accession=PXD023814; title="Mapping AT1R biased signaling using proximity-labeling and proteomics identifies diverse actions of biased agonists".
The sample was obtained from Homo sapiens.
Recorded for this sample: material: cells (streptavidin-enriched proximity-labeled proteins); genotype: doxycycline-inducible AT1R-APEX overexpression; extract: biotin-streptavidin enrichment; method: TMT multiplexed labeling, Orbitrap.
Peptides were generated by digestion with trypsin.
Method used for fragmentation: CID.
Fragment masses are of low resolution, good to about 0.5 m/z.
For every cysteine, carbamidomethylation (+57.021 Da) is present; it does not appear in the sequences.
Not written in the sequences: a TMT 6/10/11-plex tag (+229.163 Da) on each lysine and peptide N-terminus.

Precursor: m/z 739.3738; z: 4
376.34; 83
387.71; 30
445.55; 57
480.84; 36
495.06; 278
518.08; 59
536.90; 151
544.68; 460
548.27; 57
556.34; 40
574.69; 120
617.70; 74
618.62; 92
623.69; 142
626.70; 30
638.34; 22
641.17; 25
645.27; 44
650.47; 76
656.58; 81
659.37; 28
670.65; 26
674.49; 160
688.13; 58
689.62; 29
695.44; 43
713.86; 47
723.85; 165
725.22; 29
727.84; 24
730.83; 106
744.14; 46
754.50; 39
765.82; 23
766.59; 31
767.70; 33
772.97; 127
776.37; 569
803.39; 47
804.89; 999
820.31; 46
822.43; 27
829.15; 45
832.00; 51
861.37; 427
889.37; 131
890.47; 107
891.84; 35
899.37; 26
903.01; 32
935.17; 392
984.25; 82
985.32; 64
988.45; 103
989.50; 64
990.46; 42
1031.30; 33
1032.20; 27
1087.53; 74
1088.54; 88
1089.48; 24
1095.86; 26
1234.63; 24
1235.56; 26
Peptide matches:
1) CLAAEDVVFIGPDTHAIQAM(ox)GDK with a sodium ion in place of a proton (+21.982 Da) (unlocalised)	very likely, 90%
Protein match: Propionyl-CoA carboxylase alpha chain, mitochondrial (PCCA, P05165)
Position in protein: 155-177
Measured neutral mass: 2953.466 Da
Matched peaks: 376.34 is y1, 536.90 is y13 3+, 548.27 is y3, 556.34 is b3-H2O, 623.69 is y15 3+, 645.27 is b4, 656.58 is y16 3+, 674.49 is b10 2+, 695.44 is y4, 776.37 is y12 2+, 861.37 is y14 2+ or b14-H2O 2+, 889.37 is b6, 984.25 is y16 2+, 988.45 is b7, 1087.53 is b8, 1234.63 is b9